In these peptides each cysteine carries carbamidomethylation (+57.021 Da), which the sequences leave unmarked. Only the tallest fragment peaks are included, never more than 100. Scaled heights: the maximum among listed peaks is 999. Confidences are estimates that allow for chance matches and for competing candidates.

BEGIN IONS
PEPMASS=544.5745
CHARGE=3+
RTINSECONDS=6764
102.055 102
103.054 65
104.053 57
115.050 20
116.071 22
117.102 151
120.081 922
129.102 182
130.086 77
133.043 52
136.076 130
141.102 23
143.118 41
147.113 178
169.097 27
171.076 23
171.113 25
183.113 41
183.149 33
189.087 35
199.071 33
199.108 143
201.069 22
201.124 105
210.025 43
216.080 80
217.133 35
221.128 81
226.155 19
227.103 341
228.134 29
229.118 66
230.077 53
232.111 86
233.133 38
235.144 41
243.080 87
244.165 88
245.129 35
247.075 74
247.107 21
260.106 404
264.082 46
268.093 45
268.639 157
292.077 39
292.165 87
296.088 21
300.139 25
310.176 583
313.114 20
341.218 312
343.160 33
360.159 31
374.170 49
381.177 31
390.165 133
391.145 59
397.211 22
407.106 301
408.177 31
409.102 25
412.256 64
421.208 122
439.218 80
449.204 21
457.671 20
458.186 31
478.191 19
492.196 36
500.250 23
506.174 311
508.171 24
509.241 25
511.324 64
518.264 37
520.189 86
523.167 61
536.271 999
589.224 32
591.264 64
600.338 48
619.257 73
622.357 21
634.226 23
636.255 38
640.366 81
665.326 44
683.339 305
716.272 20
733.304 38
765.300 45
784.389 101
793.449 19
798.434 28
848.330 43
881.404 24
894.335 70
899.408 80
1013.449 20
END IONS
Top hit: VCMDLNDTFPEYK
ID confidence: 99%
Alternative assignments: none found
Mods: only the fixed ones
Chemical formula: C71H106N16O24S2
Calculated mass: 1630.7007 Da
Error: +0.6 ppm
Share of listed intensity explained: 75%
Backbone bonds with an ion: 11 of 12
Taxon: Homo sapiens
Measured neutral mass: 1630.702 Da
Order taken from the database: V1-C2
Peak assignments: y(1) 147.113, y(2) 310.176, y(3) 439.218, y(4) 536.271, y(4)^2 268.639, y(5) 683.339, y(6) 784.389, y(7) 899.408, y(8) 1013.449, b(2) 260.106, b(3) 391.145, b(4) 506.174, b(5) 619.257, b(6) 733.304, b(7) 848.330, y(1)-18 129.102, y(1)-17 130.086, y(2)-18 292.165, y(3)-18 421.208, y(4)-18 518.264, y(5)-18 665.326, y(7)-18 881.404, b(6)-17 716.272, a(2) 232.111, a(5) 591.264, internal PE-28 199.108, internal DL-28 201.124, internal FP-28 217.133, internal PE 227.103, internal LN 228.134, internal DL 229.118, internal ND 230.077, internal FP 245.129, internal MD 247.075, internal CM-28 264.082, internal CM 292.077, internal DLN 343.160, internal MDL 360.159, internal FPE 374.170, internal PEY 390.165, internal CMD 407.106, internal DLND 458.186, internal NDTF 478.191, internal CMDL 520.189, imm E 102.055, imm M 104.053, imm F 120.081, imm C(cam) 133.043, imm Y 136.076

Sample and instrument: The sample originates from Homo sapiens. The protease used was trypsin. Dissociation method: HCD.